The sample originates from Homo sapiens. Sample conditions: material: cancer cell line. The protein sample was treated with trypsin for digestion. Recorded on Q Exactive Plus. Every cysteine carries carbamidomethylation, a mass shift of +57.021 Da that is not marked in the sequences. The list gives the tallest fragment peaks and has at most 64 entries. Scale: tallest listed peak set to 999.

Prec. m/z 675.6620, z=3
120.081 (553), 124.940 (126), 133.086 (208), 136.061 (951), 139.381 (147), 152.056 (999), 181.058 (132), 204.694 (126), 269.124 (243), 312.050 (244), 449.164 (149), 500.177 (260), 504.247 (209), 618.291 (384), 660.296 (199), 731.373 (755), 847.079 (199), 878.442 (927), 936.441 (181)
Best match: ECLDVLSSSGVFLNNASGR
Match probability: 60%
Fragment assignments:
- imm. F, 120.081
- b4-H2O, 500.177
- y5, 504.247
- y6, 618.291
- y7, 731.373
- y8, 878.442